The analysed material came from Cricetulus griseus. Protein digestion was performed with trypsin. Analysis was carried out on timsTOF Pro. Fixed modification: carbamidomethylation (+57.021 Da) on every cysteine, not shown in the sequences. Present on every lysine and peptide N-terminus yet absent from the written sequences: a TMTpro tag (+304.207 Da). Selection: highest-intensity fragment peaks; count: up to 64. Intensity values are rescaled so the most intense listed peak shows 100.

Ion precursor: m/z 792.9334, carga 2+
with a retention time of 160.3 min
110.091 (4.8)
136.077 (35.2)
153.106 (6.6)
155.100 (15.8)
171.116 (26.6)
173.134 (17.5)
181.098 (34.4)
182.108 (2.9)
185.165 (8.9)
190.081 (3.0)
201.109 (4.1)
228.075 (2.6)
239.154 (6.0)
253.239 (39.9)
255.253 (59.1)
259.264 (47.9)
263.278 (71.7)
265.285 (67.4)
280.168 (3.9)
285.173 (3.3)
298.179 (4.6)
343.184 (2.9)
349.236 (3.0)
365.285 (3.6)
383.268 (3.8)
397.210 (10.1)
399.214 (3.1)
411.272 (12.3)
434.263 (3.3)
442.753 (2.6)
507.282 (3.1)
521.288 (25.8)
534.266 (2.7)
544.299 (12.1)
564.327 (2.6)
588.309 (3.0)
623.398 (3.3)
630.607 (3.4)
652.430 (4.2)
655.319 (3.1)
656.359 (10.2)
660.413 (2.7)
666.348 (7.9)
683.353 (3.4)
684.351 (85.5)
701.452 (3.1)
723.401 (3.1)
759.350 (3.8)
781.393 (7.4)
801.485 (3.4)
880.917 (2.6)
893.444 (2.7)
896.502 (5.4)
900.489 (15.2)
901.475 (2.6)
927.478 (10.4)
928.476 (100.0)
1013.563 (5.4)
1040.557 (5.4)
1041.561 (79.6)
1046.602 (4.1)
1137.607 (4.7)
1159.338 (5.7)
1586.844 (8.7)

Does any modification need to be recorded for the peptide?
No reportable modification.

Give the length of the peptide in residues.
11 residues.

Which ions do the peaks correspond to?
- y5, 544.299
- b1, 434.263
- b2, 521.288
- b3, 684.351
- b4, 781.393
- b5, 928.476
- b6, 1041.561
- b3-H2O, 666.348
- a3, 656.359
- a6, 1013.563
- int PTV-H2O, 280.168
- int PTV, 298.179
- imm. Y, 136.077

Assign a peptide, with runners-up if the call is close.
ESYPFLPTVID - very likely